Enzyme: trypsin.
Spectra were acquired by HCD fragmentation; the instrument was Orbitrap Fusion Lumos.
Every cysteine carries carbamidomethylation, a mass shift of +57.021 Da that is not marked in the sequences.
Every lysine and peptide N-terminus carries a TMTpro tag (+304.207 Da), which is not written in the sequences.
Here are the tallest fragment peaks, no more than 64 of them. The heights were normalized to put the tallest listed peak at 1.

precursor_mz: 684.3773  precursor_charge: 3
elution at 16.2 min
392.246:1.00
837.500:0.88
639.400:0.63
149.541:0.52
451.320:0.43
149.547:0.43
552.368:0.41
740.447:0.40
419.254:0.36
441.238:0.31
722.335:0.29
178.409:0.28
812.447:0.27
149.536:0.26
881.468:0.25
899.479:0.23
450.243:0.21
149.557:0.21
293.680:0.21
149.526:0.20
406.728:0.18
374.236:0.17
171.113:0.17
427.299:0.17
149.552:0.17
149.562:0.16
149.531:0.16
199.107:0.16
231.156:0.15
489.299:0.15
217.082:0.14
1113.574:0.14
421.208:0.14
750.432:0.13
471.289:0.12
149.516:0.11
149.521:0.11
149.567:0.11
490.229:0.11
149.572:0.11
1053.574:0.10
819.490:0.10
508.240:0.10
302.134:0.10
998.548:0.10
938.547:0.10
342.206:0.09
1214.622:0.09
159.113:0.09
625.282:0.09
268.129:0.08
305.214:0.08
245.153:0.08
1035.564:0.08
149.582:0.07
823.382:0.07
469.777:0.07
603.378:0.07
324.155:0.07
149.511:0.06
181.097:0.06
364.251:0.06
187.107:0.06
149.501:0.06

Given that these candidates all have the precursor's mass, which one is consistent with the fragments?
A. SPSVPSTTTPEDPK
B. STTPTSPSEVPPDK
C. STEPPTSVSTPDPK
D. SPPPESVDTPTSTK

D. Matched b and y ions per candidate: 3 for A, 2 for B, 2 for C and 16 for D.

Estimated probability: 99%
Identified fragments: 159.113 = internal SV-CO, 171.113 = internal TP-CO, 181.097 = internal TP-H2O, 187.107 = internal SV, 199.107 = internal TP, 217.082 = internal ES, 302.134 = internal SVD, 305.214 = tag ion, 324.155 = internal PPE, 364.251 = a1, 392.246 = b1, 419.254 = y5^2, 421.208 = internal PPPE, 451.320 = y1, 469.777 = y6^2, 471.289 = b2-H2O, 489.299 = b2, 508.240 = internal PPPES, 552.368 = y2, 625.282 = internal PPESVD, 639.400 = y3, 740.447 = y4, 812.447 = b5, 819.490 = y5-H2O, 837.500 = y5, 881.468 = b6-H2O, 899.479 = b6, 938.547 = y6, 998.548 = b7, 1035.564 = y7-H2O, 1053.574 = y7, 1113.574 = b8, 1214.622 = b9